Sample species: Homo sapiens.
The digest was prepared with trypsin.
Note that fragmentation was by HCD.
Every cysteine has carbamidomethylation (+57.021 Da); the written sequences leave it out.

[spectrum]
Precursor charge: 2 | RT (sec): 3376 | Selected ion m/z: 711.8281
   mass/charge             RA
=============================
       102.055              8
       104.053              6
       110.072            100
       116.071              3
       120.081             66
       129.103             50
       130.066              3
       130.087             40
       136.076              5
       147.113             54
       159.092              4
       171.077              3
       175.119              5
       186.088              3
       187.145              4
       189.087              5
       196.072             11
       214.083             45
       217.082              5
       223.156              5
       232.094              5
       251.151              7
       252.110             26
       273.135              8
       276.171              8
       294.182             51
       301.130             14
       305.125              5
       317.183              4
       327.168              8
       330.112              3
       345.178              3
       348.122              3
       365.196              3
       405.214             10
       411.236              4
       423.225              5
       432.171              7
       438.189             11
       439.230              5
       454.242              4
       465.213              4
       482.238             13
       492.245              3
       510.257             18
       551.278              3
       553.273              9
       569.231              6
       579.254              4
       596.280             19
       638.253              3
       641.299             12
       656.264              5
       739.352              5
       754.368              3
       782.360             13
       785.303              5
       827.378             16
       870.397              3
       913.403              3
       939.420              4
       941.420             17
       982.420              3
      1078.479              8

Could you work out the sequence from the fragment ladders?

Converting the precursor at m/z 711.8281 (2+) to neutral mass gives 1421.642 Da.

Take water plus a proton (19.018) as the start and read the y series from the C-terminus:
y1 147.113: +128.095 = K
y2 294.182: +147.069 = F
y3 423.225: +129.043 = E
y4 510.257: +87.032 = S
y5 641.299: +131.042 = M
y6 827.378: +186.079 = W
y7 941.420: +114.042 = N
y8 1078.479: +137.059 = H
Subtracting the last y ion from MH+: 344.17 = unidentified residues

b series, read from the N-terminus, beginning at a proton (1.007):
b2 232.094: +231.087 = maybe A + C(+57.02); order not shown
b3 345.178: +113.084 = L/I
b4 482.238: +137.060 = H
b5 596.280: +114.042 = N
b6 782.360: +186.080 = W
b7 913.403: +131.043 = M

Sequence with mass gaps: (231.087 Da)LHNWMSEFK. Read L as L or I.

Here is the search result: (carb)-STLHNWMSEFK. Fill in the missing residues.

Gap 231.087 -> (carb)-ST (231.086)
Calculated mass 1421.640 Da; observed 1421.642 Da.

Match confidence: 0.99
Marked peaks:
102.055: imm E
104.053: imm M
110.072: imm H
120.081: imm F
129.103: y1-H2O
130.087: y1-NH3
147.113: y1
159.092: imm W
189.087: internal SE-CO
214.083: b2-H2O
217.082: internal SE
223.156: internal LH-CO
232.094: b2
251.151: internal LH
252.110: internal HN
273.135: internal NW-CO
276.171: y2-H2O
294.182: y2
301.130: internal NW
317.183: a3
327.168: b3-H2O
330.112: internal MSE-H2O
345.178: b3
348.122: internal MSE
365.196: internal LHN
405.214: y3-H2O
423.225: y3
432.171: internal NWM
438.189: internal HNW
454.242: a4
482.238: b4
492.245: y4-H2O
510.257: y4
551.278: internal LHNW
569.231: internal HNWM
579.254: b5-NH3
596.280: b5
641.299: y5
754.368: a6
782.360: b6
827.378: y6
913.403: b7
941.420: y7
982.420: b8-H2O
1078.479: y8